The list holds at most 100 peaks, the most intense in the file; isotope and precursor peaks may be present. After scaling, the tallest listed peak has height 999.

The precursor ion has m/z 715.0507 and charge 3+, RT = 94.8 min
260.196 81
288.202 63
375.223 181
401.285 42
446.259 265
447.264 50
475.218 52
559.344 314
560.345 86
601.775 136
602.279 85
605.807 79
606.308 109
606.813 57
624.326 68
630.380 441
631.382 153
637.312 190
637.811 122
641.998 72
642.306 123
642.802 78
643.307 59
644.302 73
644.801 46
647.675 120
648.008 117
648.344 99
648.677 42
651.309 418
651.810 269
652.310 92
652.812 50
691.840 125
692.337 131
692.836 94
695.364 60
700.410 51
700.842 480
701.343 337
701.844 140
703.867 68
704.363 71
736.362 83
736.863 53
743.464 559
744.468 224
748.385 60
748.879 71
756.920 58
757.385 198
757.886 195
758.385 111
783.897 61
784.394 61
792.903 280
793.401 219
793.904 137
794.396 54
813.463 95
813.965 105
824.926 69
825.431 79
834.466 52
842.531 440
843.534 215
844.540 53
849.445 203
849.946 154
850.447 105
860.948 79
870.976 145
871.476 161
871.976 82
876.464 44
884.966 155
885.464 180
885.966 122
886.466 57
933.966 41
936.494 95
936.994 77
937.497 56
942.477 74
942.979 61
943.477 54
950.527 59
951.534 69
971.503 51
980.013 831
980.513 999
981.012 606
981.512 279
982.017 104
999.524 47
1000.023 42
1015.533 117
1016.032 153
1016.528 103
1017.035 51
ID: IASMDLNGERDVVLALADLK (prob. 0.99)
Mods: none
Formula: C92H159N25O31S
Theoretical neutral mass: 2142.1355 Da
Mass error: -2.4 ppm
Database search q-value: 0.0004
Identified fragments:
- y18(2+) iso1, 980.513
- y18(2+), 980.013
- y18(2+) iso2, 981.012
- y7, 743.464
- b13(2+), 700.842
- y6, 630.380
- y8, 842.531
- b12(2+), 651.309
- b13(2+) iso1, 701.343
- y5, 559.344
- b15(2+), 792.903
- y18(2+) iso3, 981.512
- b12(2+) iso1, 651.810
- y4, 446.259
- y7 iso1, 744.468
- b15(2+) iso1, 793.401
- y8 iso1, 843.534
- b16(2+), 849.445
- b14(2+), 757.385
- b14(2+) iso1, 757.886
- y3, 375.223
- b17(2+) iso1, 885.464
- y16(2+) iso1, 871.476
- b17(2+), 884.966
- b16(2+) iso1, 849.946
- y19(2+) iso1, 1016.032
- y6 iso1, 631.382
- y16(2+), 870.976
- b13(2+) iso2, 701.844
- b15(2+) iso2, 793.904
- b11(2+), 601.775
- b13-H2O(2+) iso1, 692.337
- b13-H2O(2+), 691.840
- b12-H2O(2+), 642.306
- b17(2+) iso2, 885.966
- y19(2+), 1015.533
- b14(2+) iso2, 758.385
- y15(2+) iso1, 813.965
- b16(2+) iso2, 850.447
- y19(2+) iso2, 1016.528
- y15(2+), 813.463
- y17(2+), 936.494
- b13-H2O(2+) iso2, 692.836
- b12(2+) iso2, 652.310
- y5 iso1, 560.345
- b11(2+) iso1, 602.279
- y16(2+) iso2, 871.976
- y2, 260.196
- b12-H2O(2+) iso1, 642.802
- y17(2+) iso1, 936.994
- b18(2+), 942.477
- b14-NH3(2+), 748.879
- b15-H2O(2+) iso1, 784.394
- b15-H2O(2+), 783.897
- b18(2+) iso1, 942.979
- b14-H2O(2+), 748.385
- b12-H2O(2+) iso2, 643.307
- y14(2+), 756.920
- b17(2+) iso3, 886.466
- y17(2+) iso2, 937.497
- b18(2+) iso2, 943.477
- y8 iso2, 844.540
- y18-NH3(2+), 971.503
- y19(2+) iso3, 1017.035
- b12(2+) iso3, 652.812
- y4 iso1, 447.264
- b18-NH3(2+), 933.966

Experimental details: The enzyme used for digestion was trypsin. Measured on LTQ Orbitrap Velos (CID).